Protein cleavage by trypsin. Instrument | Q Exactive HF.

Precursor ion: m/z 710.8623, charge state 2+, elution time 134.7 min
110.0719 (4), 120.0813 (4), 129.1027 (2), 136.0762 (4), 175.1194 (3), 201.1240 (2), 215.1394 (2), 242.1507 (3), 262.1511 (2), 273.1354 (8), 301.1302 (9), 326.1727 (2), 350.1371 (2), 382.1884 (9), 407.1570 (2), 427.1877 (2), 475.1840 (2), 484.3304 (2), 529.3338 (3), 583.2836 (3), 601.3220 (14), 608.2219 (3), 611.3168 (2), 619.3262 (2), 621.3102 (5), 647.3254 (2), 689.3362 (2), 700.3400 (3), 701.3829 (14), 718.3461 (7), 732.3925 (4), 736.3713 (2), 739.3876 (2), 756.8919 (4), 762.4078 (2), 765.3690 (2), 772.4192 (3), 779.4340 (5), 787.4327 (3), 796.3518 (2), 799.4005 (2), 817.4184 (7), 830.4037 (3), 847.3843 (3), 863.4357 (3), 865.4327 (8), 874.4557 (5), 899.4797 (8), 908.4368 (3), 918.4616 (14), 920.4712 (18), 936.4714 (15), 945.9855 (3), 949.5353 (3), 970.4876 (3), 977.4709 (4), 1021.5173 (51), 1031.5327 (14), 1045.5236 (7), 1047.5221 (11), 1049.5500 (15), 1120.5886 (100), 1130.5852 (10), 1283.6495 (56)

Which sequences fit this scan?
HYVTGMILEMAR, firm, 99%

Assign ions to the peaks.
110.0719 immonium H | 136.0762 immonium Y | 175.1194 y1 | 201.1240 internal VT | 273.1354 a2 | 301.1302 b2 | 382.1884 b3-H2O | 619.3262 y5 | 920.4712 y8 | 1021.5173 y9 | 1120.5886 y10 | 1283.6495 y11

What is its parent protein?
Coatomer alpha subunit, putative (BN1205_090650, B9QK32, Toxoplasma gondii), residues 1133 to 1144.